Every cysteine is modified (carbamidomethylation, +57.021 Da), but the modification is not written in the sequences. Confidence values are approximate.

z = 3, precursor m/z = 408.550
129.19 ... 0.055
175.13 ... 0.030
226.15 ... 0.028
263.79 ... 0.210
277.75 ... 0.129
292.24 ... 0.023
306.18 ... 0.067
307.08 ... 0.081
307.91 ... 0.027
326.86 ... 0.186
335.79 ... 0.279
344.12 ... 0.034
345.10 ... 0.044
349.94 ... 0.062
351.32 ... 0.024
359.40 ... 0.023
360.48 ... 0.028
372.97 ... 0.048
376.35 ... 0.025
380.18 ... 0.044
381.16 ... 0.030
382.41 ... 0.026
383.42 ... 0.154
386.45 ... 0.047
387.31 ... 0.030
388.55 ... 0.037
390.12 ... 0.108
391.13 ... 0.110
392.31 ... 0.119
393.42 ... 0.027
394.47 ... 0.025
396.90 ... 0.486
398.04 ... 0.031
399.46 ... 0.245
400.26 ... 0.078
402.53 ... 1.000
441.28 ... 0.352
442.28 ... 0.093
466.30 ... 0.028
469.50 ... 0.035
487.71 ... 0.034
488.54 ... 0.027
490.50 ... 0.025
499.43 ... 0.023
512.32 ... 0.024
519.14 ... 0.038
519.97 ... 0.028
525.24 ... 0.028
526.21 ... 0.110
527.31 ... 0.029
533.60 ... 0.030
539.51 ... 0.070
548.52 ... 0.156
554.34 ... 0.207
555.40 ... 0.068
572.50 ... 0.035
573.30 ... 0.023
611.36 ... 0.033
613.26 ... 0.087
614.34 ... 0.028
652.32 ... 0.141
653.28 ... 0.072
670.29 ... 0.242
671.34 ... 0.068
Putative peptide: KPSGALGSESYK
Probability: 0.99
PTMs: none; Formula: C53H86N14O19; Cleavages seen: 6 of 11; Residues the ladder does not order: S3-A5, E9-K12
Peak identities: 526.21 -> y4; 263.79 -> y4 2+; 613.26 -> y5; 307.08 -> y5 2+; 670.29 -> y6; 335.79 -> y6 2+; 392.31 -> y7 2+; 548.52 -> y11 2+; 226.15 -> b2; 441.28 -> b5; 554.34 -> b6; 277.75 -> b6 2+; 611.36 -> b7; 306.18 -> b7 2+; 380.18 -> y3-NH3; 652.32 -> y6-H2O; 326.86 -> y6-H2O 2+; 383.42 -> y7-H2O 2+; 402.53 -> precursor-H2O 3+; 442.28 -> b5 isotope; 527.31 -> y4 isotope; 555.40 -> b6 isotope; 614.34 -> y5 isotope; 671.34 -> y6 isotope

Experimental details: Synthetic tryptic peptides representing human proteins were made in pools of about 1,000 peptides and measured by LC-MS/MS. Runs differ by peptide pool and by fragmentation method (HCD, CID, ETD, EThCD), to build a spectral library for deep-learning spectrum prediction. Conditions of this sample: run type: standard; material: synthetic tryptic peptide pool. Setup: Orbitrap Fusion ETD, CID. Fragment masses are of low resolution, good to about 0.5 m/z. Source: synthetic peptides.